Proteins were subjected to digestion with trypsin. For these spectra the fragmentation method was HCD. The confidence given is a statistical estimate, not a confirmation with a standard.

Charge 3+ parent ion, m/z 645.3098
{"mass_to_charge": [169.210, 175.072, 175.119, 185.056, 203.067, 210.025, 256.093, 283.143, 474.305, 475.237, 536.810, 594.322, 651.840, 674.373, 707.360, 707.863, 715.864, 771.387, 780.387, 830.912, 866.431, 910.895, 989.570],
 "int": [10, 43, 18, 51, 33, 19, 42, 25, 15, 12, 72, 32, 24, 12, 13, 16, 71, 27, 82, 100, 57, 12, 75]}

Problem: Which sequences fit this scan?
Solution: DSATEQDDERIAESVLR (confidence 0.99)

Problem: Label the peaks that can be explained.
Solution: 830.912: y14(2+); 780.387: y13(2+); 536.810: y9(2+); 715.864: y12(2+); 866.431: y15(2+); 185.056: b2-18; 175.072: a2; 256.093: b3-18; 203.067: b2; 594.322: y10(2+); 771.387: y13-18(2+); 651.840: y11(2+); 175.119: y1; 707.863: y12-17(2+) isotope; 474.305: y4; 707.360: y12-17(2+)

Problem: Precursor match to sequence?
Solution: Calc. m/z 645.3081, error +2.6 ppm.

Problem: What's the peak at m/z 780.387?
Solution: The peak at m/z 780.387 is the ion y13(2+), which here means the last 13 residues (EQDDERIAESVLR), charge 2+.

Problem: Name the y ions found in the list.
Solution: y1, y4, y9, y10, y11, y12, y13, y14 and y15.

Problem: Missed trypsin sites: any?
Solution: After R10; 1 in total.